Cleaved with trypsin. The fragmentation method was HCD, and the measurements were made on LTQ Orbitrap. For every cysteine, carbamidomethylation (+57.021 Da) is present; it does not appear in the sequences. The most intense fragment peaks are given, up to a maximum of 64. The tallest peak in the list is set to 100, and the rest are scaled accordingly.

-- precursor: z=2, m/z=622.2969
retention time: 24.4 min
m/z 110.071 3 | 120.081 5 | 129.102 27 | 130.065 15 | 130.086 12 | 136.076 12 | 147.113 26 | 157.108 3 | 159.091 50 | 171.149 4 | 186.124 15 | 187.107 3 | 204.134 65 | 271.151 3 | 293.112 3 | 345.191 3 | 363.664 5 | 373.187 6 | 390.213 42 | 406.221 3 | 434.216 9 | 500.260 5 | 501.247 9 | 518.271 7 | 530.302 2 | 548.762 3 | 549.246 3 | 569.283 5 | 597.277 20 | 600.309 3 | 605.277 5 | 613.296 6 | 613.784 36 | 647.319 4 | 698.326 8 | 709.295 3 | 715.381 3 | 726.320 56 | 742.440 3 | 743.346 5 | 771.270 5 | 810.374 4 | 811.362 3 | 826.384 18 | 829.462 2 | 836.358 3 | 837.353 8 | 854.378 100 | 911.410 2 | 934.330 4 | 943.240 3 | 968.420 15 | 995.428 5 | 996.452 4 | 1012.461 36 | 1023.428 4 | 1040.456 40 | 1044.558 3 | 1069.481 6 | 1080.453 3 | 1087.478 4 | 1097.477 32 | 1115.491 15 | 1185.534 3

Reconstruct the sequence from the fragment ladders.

The precursor ion at m/z 622.2969 carries charge 2+, so its neutral mass is 1242.579 Da.

The y series is read from the C-terminus and starts from water plus a proton (19.018):
y1 147.113: +128.095 = K
y2 204.134: +57.021 = G
y3 390.213: +186.079 = W
y4 518.271: +128.058 = Q
y5 647.319: +129.048 = E
y6 810.374: +163.055 = Y
y8 1087.478: +277.104 = possibly N + Y
MH+ minus the last y ion: 156.11 = R

With a proton (1.007) as the starting point, the b ladder from the N-terminus reads:
b2 271.151: +270.144 = possibly N + R
b3 434.216: +163.065 = Y
b4 597.277: +163.061 = Y
b5 726.320: +129.043 = E
b6 854.378: +128.058 = Q
b7 1040.456: +186.078 = W
b8 1097.477: +57.021 = G
Spacing between the final b ion and MH+ minus water: 128.10 = K

Given the precursor mass, the b ion at 271.151 and the y ion at 1087.478 break bonds that are 114.04 apart: N

The match is RNYYEQWGK (calculated mass 1242.578 Da).

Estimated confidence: very high, 99%
What each peak is: 129.102 -> y1-H2O, 130.086 -> y1-NH3, 136.076 -> immonium Y, 147.113 -> y1, 159.091 -> immonium W, 186.124 -> y2-H2O, 187.107 -> y2-NH3, 204.134 -> y2, 271.151 -> b2, 293.112 -> int(YE), 363.664 -> b5(2+), 373.187 -> y3-NH3, 390.213 -> y3, 406.221 -> a3, 434.216 -> b3, 500.260 -> y4-H2O, 501.247 -> y4-NH3, 518.271 -> y4, 549.246 -> b8(2+), 569.283 -> a4, 597.277 -> b4, 613.296 -> precursor-H2O(2+), 613.784 -> precursor-NH3(2+), 647.319 -> y5, 698.326 -> a5, 709.295 -> b5-NH3, 726.320 -> b5, 810.374 -> y6, 826.384 -> a6, 837.353 -> b6-NH3, 854.378 -> b6, 1012.461 -> a7, 1023.428 -> b7-NH3, 1040.456 -> b7, 1069.481 -> y8-H2O, 1080.453 -> b8-NH3, 1087.478 -> y8, 1097.477 -> b8